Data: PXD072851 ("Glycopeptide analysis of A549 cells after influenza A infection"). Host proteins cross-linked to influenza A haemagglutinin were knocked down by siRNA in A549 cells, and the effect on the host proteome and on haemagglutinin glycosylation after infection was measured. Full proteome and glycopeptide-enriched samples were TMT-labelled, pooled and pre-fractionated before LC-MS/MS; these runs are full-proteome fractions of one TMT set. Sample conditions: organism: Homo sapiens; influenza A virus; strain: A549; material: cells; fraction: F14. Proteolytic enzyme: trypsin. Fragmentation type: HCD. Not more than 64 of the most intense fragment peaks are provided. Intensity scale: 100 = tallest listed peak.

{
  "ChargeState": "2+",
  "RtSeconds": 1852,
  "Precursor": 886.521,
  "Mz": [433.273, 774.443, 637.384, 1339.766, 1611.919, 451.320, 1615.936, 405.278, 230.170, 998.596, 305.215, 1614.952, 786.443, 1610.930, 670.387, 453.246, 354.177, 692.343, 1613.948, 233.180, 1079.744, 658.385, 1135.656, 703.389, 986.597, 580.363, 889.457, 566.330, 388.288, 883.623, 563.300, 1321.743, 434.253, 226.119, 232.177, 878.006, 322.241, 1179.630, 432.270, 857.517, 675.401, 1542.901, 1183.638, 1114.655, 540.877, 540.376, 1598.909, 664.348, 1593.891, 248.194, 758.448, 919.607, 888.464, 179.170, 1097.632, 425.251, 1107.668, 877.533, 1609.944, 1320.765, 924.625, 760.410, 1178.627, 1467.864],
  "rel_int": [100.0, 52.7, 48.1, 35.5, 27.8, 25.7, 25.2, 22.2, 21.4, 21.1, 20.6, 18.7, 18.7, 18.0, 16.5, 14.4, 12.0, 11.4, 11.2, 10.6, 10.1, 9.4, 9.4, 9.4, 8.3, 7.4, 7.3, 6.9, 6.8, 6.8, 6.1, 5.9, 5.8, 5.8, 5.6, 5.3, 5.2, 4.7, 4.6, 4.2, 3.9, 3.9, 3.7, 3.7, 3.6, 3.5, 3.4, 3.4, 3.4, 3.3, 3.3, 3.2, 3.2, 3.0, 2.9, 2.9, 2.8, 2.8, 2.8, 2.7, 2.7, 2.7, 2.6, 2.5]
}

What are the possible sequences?
[+304.2071]-QPQQVIHGEK[+304.2071] [0.99]

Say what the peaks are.
226.119	PQ internal
305.215	whole tag
354.177	PQQ internal
405.278	a1
433.273	b1
451.320	y1
453.246	PQQV internal
566.330	PQQVI internal
580.363	y2
637.384	y3
658.385	b3
670.387	y9(2+)
703.389	PQQVIH internal
758.448	a4
774.443	y4
786.443	b4
878.006	precursor-NH3(2+)
986.597	y6
998.596	b6
1097.632	y7-NH3
1107.668	a7
1114.655	y7
1135.656	b7
1339.766	y9
Another precursor seems to contribute: [+304.2071]-EEEPVK[+304.2071]K[+304.2071], 2+, precursor 886.04. Ions: b2 563.300, b3 692.343, y2 883.623, b5 888.464, y4 1079.744, b6 1320.765